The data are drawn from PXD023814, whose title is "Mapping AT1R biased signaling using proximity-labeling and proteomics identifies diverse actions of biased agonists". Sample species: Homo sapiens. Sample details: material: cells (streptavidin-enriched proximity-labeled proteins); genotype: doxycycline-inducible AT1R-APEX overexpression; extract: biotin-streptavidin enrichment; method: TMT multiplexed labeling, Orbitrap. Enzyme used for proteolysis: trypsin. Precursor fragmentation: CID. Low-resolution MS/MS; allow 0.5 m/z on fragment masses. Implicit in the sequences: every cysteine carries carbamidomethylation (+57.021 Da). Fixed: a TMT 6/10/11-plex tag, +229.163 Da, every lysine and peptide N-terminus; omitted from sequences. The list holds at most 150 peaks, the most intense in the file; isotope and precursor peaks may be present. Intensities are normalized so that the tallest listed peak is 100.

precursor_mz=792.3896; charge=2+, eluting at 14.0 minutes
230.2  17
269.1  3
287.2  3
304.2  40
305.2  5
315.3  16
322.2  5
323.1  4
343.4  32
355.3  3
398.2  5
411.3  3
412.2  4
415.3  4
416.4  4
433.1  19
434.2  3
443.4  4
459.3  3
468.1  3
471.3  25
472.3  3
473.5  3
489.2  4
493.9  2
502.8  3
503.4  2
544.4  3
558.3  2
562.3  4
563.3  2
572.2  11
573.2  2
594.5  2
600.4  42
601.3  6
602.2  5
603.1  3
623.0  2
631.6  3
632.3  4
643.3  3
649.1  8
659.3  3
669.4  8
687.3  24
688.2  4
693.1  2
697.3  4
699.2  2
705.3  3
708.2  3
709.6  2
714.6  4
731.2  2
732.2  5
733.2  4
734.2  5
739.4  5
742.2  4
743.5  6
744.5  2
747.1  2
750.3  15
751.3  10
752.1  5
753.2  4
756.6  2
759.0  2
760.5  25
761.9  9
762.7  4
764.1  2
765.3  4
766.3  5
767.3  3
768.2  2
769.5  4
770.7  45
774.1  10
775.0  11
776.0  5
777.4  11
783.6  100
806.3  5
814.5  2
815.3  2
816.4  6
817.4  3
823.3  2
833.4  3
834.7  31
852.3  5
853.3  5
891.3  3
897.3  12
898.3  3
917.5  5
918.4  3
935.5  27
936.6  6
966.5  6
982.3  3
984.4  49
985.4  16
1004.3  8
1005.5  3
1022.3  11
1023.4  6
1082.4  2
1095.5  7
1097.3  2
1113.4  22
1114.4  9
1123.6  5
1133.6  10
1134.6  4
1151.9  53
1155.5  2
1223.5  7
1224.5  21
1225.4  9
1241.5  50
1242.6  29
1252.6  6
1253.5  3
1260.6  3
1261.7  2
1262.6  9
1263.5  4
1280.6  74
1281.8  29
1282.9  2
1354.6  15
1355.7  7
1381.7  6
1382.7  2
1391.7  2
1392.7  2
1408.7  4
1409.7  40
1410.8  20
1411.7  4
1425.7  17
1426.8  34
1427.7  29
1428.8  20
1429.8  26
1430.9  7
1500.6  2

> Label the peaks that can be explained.
304.2	y2+ +ER
433.1	y3+ +E
562.3	y4+ +E
649.1	y5+ +S
750.3	y6+ +T
897.3	y7+ +F
984.4	y8+ +S
1113.4	y9+ +E
1241.5	y10+ +Q
343.4	b1+ +I
471.3	b2+ +Q
600.4	b3+ +E
687.3	b4+ +S
834.7	b5+ +F
935.5	b6+ +T
1022.3	b7+ +S
1280.6	b9+ +EE
1409.7	b10+ +E
287.2	y2-NH3+
1095.5	y9-H2O+
1223.5	y10-H2O+
1224.5	y10-NH3+
669.4	b4-H2O+
816.4	b5-H2O+
917.5	b6-H2O+
1133.6	b8-H2O+
1262.6	b9-H2O+
1391.7	b10-H2O+
315.3	a1+
443.4	a2+
572.2	a3+
659.3	a4+
783.6	parent-H2O++
434.2	y3+ iso1
472.3	b2+ iso1
601.3	b3+ iso1
688.2	b4+ iso1
751.3	y6+ iso1
898.3	y7+ iso1
936.6	b6+ iso1
985.4	y8+ iso1
1023.4	b7+ iso1
1114.4	y9+ iso1
1225.4	y10-NH3+ iso1
1242.6	y10+ iso1
1281.8	b9+ iso1
1410.8	b10+ iso1

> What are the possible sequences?
IQESFTSEEER
Chance of being right: 99%
Close rivals: n/a